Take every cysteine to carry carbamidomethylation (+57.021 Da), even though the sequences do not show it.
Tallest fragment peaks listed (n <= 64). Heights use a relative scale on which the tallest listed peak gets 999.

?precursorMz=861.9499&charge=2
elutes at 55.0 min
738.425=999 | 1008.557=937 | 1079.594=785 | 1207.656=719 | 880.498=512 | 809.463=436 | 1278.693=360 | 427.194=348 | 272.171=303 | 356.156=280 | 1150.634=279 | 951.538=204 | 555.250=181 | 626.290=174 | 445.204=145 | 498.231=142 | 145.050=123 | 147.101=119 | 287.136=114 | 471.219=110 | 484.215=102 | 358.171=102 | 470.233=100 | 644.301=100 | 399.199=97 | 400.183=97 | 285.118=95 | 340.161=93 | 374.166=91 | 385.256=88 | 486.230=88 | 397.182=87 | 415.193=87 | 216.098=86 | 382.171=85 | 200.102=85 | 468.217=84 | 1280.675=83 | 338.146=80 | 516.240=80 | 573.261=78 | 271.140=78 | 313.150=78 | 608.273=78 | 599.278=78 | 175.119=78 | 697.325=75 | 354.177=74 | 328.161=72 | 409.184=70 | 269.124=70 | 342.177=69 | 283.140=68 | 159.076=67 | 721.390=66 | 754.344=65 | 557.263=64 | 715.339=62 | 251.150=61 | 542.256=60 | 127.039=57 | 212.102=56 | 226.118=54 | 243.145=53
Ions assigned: y1 (175.119) | y2 (272.171) | y3 (385.256) | y8 (738.425) | y9 (809.463) | y10 (880.498) | y11 (951.538) | y12 (1008.557) | y13 (1079.594) | y14 (1150.634) | y15 (1207.656) | y16 (1278.693) | b2 (159.076) | b5 (374.166) | b6 (445.204) | b7 (516.240) | b8 (573.261) | b9 (644.301) | b10 (715.339) | b3-H2O (212.102) | b5-H2O (356.156) | b6-H2O (427.194) | b7-H2O (498.231) | b8-H2O (555.250) | b9-H2O (626.290) | b10-H2O (697.325) | b11-H2O (754.344) | int. GAA (200.102) | int. ASG (216.098) | int. APG (226.118) | int. AAGA (271.140) | int. APGG (283.140) | int. ASGA (287.136) | int. PGGAA (354.177)
ID: ASASGAAGAAGAAAPGGAALPR
Confidence: very high
PTMs: none
Molecular formula: C71H119N25O25
Theoretical neutral mass: 1721.8809 Da
Mass error: +2.5 ppm
Intensity explained: 77%
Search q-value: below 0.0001
Protein: Uncharacterized protein (CHLRE_11g482001v5, A0A2K3D8S7)

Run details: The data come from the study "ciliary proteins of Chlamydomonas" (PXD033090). Source species: Chlamydomonas reinhardtii. The sample: strain: 21gr (CC-1690, mt+); genotype: wild type; material: cilia. The digestion used trypsin. MS instrument: Q Exactive HF | fragmentation: HCD.